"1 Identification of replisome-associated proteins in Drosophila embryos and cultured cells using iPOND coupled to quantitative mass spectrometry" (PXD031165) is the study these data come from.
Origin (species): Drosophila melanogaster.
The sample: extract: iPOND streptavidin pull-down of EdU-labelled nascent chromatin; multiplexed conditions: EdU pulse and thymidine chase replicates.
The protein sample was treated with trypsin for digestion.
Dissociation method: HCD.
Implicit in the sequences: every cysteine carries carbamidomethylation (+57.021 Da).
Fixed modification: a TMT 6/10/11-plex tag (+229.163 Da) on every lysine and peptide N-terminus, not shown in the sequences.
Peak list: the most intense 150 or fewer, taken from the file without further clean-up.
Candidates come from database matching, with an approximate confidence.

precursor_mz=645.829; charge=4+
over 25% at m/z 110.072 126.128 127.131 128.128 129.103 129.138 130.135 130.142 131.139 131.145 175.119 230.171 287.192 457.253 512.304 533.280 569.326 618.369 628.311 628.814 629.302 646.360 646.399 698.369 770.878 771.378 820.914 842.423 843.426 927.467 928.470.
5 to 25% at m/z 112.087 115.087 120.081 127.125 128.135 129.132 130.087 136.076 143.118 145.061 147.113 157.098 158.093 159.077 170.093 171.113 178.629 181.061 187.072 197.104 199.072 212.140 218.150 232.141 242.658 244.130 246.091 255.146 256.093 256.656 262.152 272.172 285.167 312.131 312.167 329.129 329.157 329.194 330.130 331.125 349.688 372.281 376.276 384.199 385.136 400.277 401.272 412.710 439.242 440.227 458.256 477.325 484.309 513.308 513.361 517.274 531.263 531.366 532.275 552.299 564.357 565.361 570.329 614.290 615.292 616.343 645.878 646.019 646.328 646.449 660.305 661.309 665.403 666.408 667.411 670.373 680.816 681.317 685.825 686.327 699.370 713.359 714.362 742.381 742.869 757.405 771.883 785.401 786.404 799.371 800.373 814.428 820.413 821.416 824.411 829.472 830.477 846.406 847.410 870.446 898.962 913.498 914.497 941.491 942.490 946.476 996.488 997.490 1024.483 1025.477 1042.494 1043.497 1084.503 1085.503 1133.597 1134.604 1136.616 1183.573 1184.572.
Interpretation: GPQGESGVVGLDGRN(+0.98)GQIGDQGPR
Assignment confidence: very strong
Theoretical neutral mass: 2579.2891 Da; Explained intensity: 64%; Bond coverage: 19 of 23; Taxon: Drosophila melanogaster; Measured neutral mass: 2579.287 Da; Residues the ladder does not order: P2-Q3, G10-L11, G13-R14, G19-D20
Peak identities: 112.087 Imm-R-17 | 126.128 reporter ion | 127.125 reporter ion | 127.131 reporter ion | 128.128 reporter ion | 128.135 reporter ion | 129.103 internal GV-28 | 129.132 reporter ion | 129.138 reporter ion | 130.135 reporter ion | 130.142 reporter ion | 131.139 reporter ion | 131.145 reporter ion | 143.118 internal GL-28 | 145.061 internal SG | 157.098 internal GV | 158.093 y1-17 | 159.077 internal GE-28 | 171.113 internal GL | 175.119 y1 | 187.072 internal GE | 230.171 intact tag | 244.130 internal SGV | 255.146 y2-17 | 272.172 y2 | 287.192 b1 | 312.167 y3-17 | 329.157 internal DGR | 329.194 y3 | 331.125 internal GESG | 439.242 y4-18 | 440.227 y4-17 | 457.253 y4 | 458.256 y4 M+1 | 484.309 a3 | 512.304 b3 | 513.308 b3 M+1 | 552.299 b4-17 | 569.326 b4 | 570.329 b4 M+1 | 628.311 y12^2 | 628.814 y12^2 M+1 | 629.302 y6 | 670.373 a5 | 685.825 y13^2 | 686.327 y13^2 M+1 | 698.369 b5 | 699.370 b5 M+1 | 742.381 y7 | 757.405 a6 | 770.878 y15^2 | 771.378 y15^2 M+1 | 771.883 y15^2 M+2 | 785.401 b6 | 786.404 b6 M+1 | 814.428 a7 | 820.413 y16^2 | 820.914 y16^2 M+1 | 821.416 y16^2 M+2 | 824.411 b7-18 | 842.423 b7 | 843.426 b7 M+1 | 870.446 y8 | 913.498 a8 | 914.497 a8 M+1 | 927.467 y9 | 928.470 y9 M+1 | 941.491 b8 | 942.490 b8 M+1 | 1024.483 y10-18 | 1025.477 y10-18 M+1 | 1042.494 y10 | 1043.497 y10 M+1